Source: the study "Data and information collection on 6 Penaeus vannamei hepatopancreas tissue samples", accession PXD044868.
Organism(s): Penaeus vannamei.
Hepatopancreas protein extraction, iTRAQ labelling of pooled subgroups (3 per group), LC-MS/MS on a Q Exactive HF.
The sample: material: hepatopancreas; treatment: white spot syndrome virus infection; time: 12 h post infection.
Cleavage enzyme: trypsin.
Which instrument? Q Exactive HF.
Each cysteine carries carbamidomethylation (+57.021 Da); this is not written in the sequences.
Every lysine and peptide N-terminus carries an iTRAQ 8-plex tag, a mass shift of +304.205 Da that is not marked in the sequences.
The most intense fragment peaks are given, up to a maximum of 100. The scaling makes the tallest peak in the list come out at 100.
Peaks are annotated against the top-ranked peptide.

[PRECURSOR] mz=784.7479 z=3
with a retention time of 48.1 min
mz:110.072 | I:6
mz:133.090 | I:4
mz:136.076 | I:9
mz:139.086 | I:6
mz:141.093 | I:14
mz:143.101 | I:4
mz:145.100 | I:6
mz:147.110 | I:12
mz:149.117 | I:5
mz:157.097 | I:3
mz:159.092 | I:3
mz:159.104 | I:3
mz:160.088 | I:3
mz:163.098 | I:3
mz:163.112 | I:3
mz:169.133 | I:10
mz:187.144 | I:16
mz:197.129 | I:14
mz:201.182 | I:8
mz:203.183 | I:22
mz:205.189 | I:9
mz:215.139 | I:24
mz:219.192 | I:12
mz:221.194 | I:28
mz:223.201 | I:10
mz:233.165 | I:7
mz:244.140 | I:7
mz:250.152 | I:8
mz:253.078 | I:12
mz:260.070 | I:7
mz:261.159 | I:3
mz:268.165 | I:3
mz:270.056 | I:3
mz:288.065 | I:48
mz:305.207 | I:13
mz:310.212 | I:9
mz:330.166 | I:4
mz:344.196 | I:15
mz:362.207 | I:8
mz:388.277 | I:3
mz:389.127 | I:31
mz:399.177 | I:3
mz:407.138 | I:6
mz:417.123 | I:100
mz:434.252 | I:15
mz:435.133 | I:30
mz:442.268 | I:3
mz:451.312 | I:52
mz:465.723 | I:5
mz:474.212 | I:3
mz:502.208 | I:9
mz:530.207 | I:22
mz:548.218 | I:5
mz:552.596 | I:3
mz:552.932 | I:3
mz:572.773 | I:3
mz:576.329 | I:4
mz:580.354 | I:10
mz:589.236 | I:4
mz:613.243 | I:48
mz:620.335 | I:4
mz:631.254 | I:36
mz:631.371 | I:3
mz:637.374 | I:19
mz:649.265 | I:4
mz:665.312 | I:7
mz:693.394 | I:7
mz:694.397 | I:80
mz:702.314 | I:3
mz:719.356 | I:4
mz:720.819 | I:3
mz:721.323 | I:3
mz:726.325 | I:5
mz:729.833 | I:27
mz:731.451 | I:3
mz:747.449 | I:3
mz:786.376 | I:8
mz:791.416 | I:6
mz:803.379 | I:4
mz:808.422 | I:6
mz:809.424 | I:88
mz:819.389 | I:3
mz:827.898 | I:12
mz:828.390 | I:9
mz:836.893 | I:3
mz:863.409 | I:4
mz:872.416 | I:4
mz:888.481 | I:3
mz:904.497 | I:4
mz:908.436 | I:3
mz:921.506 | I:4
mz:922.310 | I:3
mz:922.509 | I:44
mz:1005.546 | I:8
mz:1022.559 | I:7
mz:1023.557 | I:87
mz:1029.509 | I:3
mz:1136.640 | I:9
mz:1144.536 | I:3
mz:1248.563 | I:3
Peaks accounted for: b1 +H = 442.27 | b6^2 = 465.72 | b7 +V = 1029.51 | b8 +D = 1144.54 | b8^2 = 572.77 | b10^2 +GQ = 665.31 | b11^2 +E = 729.83 | b12^2 +I = 786.38 | b13^2 +T = 836.89 | b14^2 +A = 872.42 | b11-NH3^2 = 721.32 | b13-H2O^2 = 827.90 | b13-NH3^2 = 828.39 | b14-H2O^2 = 863.41 | Imm-H = 110.07
Ranking:
1. HMDGGQVDGQEITAAPVLIP, probability 60%
2. another sequence or form, probability 40%
Neutral mass: 2351.222 Da